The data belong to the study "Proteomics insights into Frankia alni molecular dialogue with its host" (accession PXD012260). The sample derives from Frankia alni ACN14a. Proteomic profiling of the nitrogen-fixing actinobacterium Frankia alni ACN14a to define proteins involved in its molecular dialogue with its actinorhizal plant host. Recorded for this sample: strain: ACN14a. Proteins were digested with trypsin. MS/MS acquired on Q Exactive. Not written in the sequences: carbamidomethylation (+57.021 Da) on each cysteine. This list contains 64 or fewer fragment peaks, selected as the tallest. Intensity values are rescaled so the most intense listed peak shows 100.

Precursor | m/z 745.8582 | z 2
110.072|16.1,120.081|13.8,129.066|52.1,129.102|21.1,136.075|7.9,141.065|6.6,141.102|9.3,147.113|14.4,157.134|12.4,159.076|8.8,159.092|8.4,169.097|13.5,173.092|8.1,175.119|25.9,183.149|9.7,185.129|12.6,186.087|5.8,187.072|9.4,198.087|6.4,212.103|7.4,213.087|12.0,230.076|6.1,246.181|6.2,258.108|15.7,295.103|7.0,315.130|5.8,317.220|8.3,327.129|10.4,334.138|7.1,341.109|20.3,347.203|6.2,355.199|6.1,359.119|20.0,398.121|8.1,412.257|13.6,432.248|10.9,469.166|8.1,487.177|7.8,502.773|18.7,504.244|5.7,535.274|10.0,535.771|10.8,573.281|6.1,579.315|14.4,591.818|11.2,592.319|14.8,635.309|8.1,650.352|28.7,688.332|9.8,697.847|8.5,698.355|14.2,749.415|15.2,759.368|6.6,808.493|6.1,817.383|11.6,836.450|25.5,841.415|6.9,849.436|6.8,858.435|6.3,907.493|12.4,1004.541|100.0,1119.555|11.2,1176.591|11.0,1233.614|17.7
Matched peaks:
mz,ion
1004.541,y10
129.066,b2
650.352,y6
836.450,y8
129.102,y1-H2O
359.119,int(EGGD)
502.773,y10++
1233.614,y13
258.108,b3
749.415,y7
579.315,y5
147.113,y1
120.081,immonium F
169.097,int(PA)
907.493,y9
213.087,int(DP)
1119.555,y11
1176.591,y12
432.248,y4
327.129,int(GGDP)
187.072,int(EG)
141.102,int(PA-CO)
159.076,int(AS)
317.220,y3
469.166,b6-H2O
487.177,b6
334.138,int(AFD)
141.065,int(AS-H2O)
246.181,y2
230.076,int(GGD)
355.199,int(PASV)
315.130,b4
Putative IDs:
#1 GAEGGDPASVAFDAVK | 99%
Error: -2.0 ppm; Intensity explained: 62%; Bonds covered: 14 of 15; From protein: Signal recognition particle receptor FtsY (ftsY, Q0RDN9); Protein positions: 281-296; Observed mass: 1489.702 Da